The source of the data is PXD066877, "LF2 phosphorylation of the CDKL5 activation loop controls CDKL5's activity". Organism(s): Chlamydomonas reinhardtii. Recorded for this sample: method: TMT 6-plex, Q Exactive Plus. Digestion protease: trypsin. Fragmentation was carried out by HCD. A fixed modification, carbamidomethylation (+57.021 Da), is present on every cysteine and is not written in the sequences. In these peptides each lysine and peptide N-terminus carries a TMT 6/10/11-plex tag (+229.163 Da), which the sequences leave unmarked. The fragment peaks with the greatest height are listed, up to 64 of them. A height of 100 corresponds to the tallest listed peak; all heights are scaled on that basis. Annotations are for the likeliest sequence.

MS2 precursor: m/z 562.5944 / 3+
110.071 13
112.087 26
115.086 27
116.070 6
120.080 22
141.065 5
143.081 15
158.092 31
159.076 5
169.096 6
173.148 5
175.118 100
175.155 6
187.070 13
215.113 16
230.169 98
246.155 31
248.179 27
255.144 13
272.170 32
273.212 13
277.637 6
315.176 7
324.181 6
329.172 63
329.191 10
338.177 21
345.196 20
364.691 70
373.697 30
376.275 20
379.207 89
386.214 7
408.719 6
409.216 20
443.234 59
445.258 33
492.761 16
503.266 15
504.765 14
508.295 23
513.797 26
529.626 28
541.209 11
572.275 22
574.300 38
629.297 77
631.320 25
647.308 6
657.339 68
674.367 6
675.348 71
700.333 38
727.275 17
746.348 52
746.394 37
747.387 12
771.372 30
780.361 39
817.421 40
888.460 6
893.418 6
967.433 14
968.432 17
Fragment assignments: y1 175.118; y2 246.155; y5 541.209; y7 727.275; b3 445.258; b4 574.300; b5 675.348; b6 746.394; b7 817.421; b8 888.460; y1-NH3 158.092; y3-H3PO4 329.191; y4-H3PO4 386.214; y5-H3PO4 443.234; y6-H3PO4 572.275; y7-H3PO4 629.297; y8-H3PO4 700.333; y9-H3PO4 771.372; b5-H2O 657.339; internal-AA-CO 115.086; internal-AA 143.081; internal-GE-CO 159.076; internal-GE 187.070; immonium R-NH3 112.087; tag ion 230.169
Top candidate: SGAETAAAAGEGGT[+79.9663]AR (0.99)
Molecular formula: C61[13C]4H110N20[15N]O29P
Precursor mass error: -0.4 ppm
Protein: Protein kinase domain-containing protein (CHLRE_01g046052v5, A0A2K3E7Q9)
Position in protein: 582-597
Order taken from the database: S1-A3, G10-E11, G12-T14